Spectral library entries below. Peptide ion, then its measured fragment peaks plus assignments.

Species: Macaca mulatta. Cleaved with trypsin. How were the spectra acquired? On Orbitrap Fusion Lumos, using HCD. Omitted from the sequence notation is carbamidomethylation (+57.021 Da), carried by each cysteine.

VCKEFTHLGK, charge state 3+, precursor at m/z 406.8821
(117.10, 221),(120.08, 248) = imm(F),(129.09, 116),(129.10, 999) = y_1-H2O,(130.09, 144) = y_1-NH3,
(136.08, 442),(147.11, 214) = y_1,(175.12, 415),(178.21, 639),(178.80, 136),
(182.13, 120),(204.14, 330) = y_2,(223.16, 254),(249.16, 451),(251.15, 414),
(290.67, 152),(292.87, 229),(294.86, 408),(312.87, 410),(317.22, 265) = y_3,
(318.16, 144),(350.68, 258),(377.19, 217),(388.85, 258),(417.68, 195),
(454.28, 239) = y_4,(480.26, 169) = y_8++,(499.30, 276),(540.26, 448),(560.29, 301) = y_9++,
(563.27, 189),(676.35, 195),(702.40, 250) = y_6,(770.49, 311),(831.43, 314) = y_7
Confidence in the match: confident

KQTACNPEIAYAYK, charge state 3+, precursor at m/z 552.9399
(136.08, 250) = imm(Y),(143.12, 182),(147.11, 221) = y_1,(176.54, 77),(178.22, 962),
(199.11, 240) = int. PE-CO,(213.09, 97),(225.26, 85),(227.10, 363) = int. PE,(306.66, 112),
(310.18, 317) = y_2,(327.53, 96),(348.19, 96) = int. IAY,(352.17, 121) = b_6++,(373.93, 95),
(381.21, 168) = y_3,(407.72, 91),(420.83, 87),(429.25, 221) = b_4,(446.27, 160),
(468.75, 353) = y_8-H2O++,(469.24, 172) = y_8-NH3++,(477.75, 530) = y_8++,(498.26, 124),(517.75, 129),
(528.90, 108),(534.27, 100),(544.28, 338) = y_4,(589.28, 237) = b_5,(615.32, 650) = y_5,
(645.32, 109) = int. PEIAYA,(683.33, 370),(686.30, 209) = b_6-NH3,(703.32, 804) = b_6,(704.31, 513),
(728.40, 999) = y_6,(839.43, 247) = y_7-H2O,(857.44, 338) = y_7,(918.48, 173),(929.42, 239) = b_8,
(930.44, 102),(936.48, 129) = y_8-H2O,(954.49, 484) = y_8,(1316.46, 110)
Confidence in the match: confident